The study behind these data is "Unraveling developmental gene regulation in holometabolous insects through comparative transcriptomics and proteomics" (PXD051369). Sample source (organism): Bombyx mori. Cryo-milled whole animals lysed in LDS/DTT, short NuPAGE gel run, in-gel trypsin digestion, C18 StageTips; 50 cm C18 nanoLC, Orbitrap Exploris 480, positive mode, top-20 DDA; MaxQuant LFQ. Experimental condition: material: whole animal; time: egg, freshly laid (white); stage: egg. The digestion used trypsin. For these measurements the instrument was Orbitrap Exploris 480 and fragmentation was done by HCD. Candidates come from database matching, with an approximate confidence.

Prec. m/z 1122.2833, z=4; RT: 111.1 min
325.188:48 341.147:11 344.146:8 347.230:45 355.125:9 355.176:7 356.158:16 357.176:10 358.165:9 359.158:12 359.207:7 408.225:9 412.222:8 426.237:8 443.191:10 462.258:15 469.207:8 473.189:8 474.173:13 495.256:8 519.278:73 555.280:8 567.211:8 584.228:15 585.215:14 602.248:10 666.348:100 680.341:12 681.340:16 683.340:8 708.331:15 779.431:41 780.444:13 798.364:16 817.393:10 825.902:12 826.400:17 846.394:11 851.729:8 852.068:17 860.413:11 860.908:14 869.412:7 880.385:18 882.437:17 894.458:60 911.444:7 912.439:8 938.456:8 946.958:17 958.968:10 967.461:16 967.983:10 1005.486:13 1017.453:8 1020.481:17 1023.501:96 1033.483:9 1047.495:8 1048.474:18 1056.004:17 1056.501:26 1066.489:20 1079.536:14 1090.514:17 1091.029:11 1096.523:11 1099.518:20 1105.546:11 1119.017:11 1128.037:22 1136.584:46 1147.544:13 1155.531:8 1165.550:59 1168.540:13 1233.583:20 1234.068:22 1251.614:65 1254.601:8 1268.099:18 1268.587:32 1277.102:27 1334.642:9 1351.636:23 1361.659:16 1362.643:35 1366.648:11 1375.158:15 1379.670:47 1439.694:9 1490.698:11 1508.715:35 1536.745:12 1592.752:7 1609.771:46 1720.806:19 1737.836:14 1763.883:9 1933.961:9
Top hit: EVDINHGDSVVWK[Carbamidomethyl]NIEM[Oxidation]ASGPNSPVQTEQDIEDIFGDSLK (fairly high, 90%)
Mods: carbamidomethylation on K13 and oxidation on M17 | Intensity explained: 83% | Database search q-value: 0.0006 | Taxon: Bombyx mori | Neutral mass: 4485.104 Da | Residues whose order the peaks leave open: E1-D3, I4-H6, G7-D8, S9-V10, P21-N22, P24-V25, S38-K40
Fragment assignments: y6 at 666.348, y9 at 1023.501, y5 at 519.278, y11 at 1251.614, y8 at 894.458, b11 at 1165.550, int. PVQ at 325.188, y12 at 1379.670, y14 at 1609.771, y10 at 1136.584, y3 at 347.230, y7 at 779.431, y12-NH3 at 1362.643, y13 at 1508.715, b23-NH3^2 at 1268.587, b23^2 at 1277.102, b18^2 isotope at 1056.501, b12 at 1351.636, b20^2 at 1128.037, b22^2 at 1233.583, b19^2 at 1099.518, b10 at 1066.489, y15-NH3 at 1720.806, b8 at 880.385, b23-H2O^2 at 1268.099, b10-H2O at 1048.474, b23^3 isotope at 852.068, b16^2 at 946.958, b18^2 at 1056.004, b19-H2O^2 at 1090.514, b15^2 at 882.437, b17^2 at 1020.481, b14^2 isotope at 826.400, y17^2 at 967.461, y12-H2O at 1361.659, int. SGPN at 356.158, y12-H2O^2 at 681.340, b6 at 708.331, b25^2 at 1375.158, y4 at 462.258, y15 at 1737.836, y15-NH3^2 at 860.908, y9-H2O at 1005.486, b11-H2O at 1147.544, b14^2 at 825.902, int. QTE at 359.158, a6 at 680.341, b13 at 1536.745, y13-H2O at 1490.698, y15-H2O^2 at 860.413, b20-H2O^2 at 1119.017, b25-NH3^2 at 1366.648, int. QTE-H2O at 341.147, b14-NH3^2 at 817.393, y17-NH3^2 at 958.968, int. NIE at 357.176, b15 at 1763.883, y17 at 1933.961, int. PVQTE at 555.280, int. SPVQ at 412.222, int. DIED at 473.189, b18-NH3^2 at 1047.495, int. PNSPV at 495.256, b23^3 at 851.729, int. PVQT at 426.237, b16-NH3^2 at 938.456, b3 at 344.146, int. PVQTEQ at 683.340, y15^2 at 869.412, y14-NH3 at 1592.752